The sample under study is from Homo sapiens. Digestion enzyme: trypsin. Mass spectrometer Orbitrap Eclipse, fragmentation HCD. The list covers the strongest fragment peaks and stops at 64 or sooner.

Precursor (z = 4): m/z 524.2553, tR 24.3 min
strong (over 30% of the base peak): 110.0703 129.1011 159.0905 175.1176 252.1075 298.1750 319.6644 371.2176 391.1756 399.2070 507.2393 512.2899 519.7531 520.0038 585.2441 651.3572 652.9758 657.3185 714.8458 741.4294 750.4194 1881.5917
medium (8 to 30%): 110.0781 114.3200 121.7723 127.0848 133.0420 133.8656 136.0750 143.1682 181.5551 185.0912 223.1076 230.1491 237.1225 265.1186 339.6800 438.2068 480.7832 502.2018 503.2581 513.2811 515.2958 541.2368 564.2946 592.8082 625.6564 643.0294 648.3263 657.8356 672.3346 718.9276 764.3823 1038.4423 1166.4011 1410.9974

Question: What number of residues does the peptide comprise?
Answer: It contains 18 residues.

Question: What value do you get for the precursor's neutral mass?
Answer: First m/z − 1.00728, then × 4: 2092.992 Da.

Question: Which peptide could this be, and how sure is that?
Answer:
1. HDGKEVDEGAWETKISHR (confidence 99%)

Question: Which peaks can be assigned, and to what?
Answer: 110.07 imm. H | 159.09 imm. W | 175.12 y1 | 230.15 int. TK | 371.22 y6++ | 391.18 b7++ | 399.21 y3 | 438.21 b4 | 512.29 y4 | 519.75 prec-H2O++++ | 520.00 prec-NH3++++ | 564.29 y9++ | 592.81 y10++ | 648.33 y11-H2O++ | 652.98 y17+++ | 657.32 y11++ | 714.85 y12++ | 741.43 y6 | 764.38 y13++ | 1038.44 b10

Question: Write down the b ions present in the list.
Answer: b4, b7 and b10.

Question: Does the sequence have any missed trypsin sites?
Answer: Missed sites: 2, after K4 and K14.

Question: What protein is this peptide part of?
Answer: Protein LYRIC (MTDH, Q86UE4), residues 182 to 199.

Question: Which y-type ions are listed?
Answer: y1, y3, y4, y6, y9, y10, y11, y12, y13 and y17.